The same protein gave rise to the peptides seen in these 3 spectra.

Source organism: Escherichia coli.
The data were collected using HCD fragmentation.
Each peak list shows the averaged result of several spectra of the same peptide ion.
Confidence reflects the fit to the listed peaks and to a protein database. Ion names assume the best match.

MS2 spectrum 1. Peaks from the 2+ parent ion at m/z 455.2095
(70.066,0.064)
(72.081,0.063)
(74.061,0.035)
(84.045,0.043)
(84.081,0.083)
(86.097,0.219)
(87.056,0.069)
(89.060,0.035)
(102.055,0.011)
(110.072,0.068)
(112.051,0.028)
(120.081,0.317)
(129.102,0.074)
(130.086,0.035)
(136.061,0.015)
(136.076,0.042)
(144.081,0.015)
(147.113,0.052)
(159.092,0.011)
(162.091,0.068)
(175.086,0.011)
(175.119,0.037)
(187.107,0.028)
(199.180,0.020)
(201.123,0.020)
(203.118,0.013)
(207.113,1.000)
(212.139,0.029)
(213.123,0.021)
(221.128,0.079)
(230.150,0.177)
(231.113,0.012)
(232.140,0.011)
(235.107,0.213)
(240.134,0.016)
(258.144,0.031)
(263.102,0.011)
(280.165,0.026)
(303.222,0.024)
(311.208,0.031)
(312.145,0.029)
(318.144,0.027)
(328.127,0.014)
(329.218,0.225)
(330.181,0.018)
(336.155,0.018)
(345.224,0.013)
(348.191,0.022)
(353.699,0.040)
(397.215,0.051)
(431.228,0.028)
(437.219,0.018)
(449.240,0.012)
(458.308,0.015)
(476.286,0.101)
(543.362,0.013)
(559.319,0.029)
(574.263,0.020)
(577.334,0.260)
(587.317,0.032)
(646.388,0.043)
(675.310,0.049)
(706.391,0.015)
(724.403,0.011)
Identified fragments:
mz,ion
207.113,a2
120.081,immonium F
577.334,y5-H3PO4
329.218,y3-H3PO4
235.107,b2
230.150,y2-H3PO4
476.286,y4-H3PO4
84.081,immonium K-NH3
129.102,y1-H2O
72.081,immonium V
147.113,y1
675.310,y5
74.061,immonium T
130.086,y1-NH3
318.144,b3-H2O
348.191,int. TFV
574.263,y4
330.181,int. TFV-H2O
336.155,b3
328.127,y2
724.403,y6-H3PO4
Plausible peptides: {"SFTFVT[Phospho]K": "very high"}

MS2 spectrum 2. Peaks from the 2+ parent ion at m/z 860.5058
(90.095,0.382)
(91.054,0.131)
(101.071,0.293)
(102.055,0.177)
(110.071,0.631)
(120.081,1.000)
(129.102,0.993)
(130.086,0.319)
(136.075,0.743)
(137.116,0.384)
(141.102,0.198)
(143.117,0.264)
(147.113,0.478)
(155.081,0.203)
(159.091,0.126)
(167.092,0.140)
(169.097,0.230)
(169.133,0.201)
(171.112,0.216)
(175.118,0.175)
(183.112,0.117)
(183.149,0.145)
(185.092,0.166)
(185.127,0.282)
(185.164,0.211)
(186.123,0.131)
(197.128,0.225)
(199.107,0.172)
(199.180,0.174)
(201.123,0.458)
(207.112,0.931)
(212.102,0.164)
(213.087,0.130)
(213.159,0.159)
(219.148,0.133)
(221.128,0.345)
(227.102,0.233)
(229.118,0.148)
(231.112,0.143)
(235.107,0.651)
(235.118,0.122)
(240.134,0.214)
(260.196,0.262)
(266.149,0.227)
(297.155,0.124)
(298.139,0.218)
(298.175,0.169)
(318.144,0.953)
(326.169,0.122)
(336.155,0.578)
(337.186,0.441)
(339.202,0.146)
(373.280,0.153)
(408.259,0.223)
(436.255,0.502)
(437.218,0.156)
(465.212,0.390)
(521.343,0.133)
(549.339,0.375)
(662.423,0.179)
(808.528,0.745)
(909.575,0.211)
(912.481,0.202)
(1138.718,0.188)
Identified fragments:
mz,ion
120.081,immonium F
129.102,y1-H2O
318.144,b3-H2O
207.112,a2
808.528,y8
235.107,b2
336.155,b3
436.255,int. PPAAV
147.113,y1
337.186,int. PPAA
465.212,b4-H2O
549.339,int. PPAAVL
130.086,y1-NH3
260.196,y2
266.149,int. PPA
240.134,int. PAA
909.575,y9
912.481,b8
1138.718,y11
373.280,y3
339.202,int. PAAV
Plausible peptides: {"SFTFVTKTPPAAVLLK": "very high"}

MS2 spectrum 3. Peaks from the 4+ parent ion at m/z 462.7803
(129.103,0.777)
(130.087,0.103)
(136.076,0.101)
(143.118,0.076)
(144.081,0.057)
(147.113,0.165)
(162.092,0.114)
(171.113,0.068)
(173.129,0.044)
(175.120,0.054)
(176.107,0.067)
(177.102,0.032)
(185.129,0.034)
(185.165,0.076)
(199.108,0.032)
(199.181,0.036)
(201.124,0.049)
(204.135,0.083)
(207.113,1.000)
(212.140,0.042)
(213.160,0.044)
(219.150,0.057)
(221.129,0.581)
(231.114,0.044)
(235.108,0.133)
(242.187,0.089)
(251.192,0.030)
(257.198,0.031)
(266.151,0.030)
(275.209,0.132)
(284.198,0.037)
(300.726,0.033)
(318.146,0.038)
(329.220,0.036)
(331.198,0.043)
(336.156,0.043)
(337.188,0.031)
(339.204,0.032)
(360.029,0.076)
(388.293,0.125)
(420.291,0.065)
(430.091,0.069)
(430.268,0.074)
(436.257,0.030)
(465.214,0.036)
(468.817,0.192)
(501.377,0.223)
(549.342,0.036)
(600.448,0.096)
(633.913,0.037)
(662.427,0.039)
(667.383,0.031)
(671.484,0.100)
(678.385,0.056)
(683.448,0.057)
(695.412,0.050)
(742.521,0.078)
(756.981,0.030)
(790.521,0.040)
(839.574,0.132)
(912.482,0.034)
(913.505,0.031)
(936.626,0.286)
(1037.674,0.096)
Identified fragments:
mz,ion
207.113,a2
129.103,y1-H2O
936.626,y9
501.377,y4
468.817,y9(2+)
147.113,y1
235.108,b2
275.209,y2
839.574,y8
388.293,y3
130.087,y1-NH3
671.484,y6
1037.674,y10
600.448,y5
242.187,int. LK
742.521,y7
143.118,int. AV-CO
185.165,int. VL-CO
430.268,int. VTKT
171.113,int. AV
420.291,y8(2+)
683.448,y13(2+)
201.124,int. VT
173.129,int. VT-CO
213.160,int. VL
331.198,int. TKT
336.156,b3
318.146,b3-H2O
284.198,int. AVL
633.913,y12(2+)
329.220,int. VTK
465.214,b4-H2O
549.342,int. PPAAVL
912.482,b8
300.726,y5(2+)
199.108,int. TP
339.204,int. PAAV
257.198,y2-H2O
337.188,int. PPAA
756.981,y14(2+)
266.151,int. PPA
251.192,y4(2+)
436.257,int. PPAAV
Plausible peptides: {"SFTFVTKTPPAAVLLKK": "very high"}

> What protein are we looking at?
Large ribosomal subunit protein uL11 (rplK, P0A7J7).

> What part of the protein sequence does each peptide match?
SFTFVTK (66-72), SFTFVTKTPPAAVLLK (66-81), SFTFVTKTPPAAVLLKK (66-82).

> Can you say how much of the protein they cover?
Residues covered: 17; residues in the protein: 142; coverage: 12%.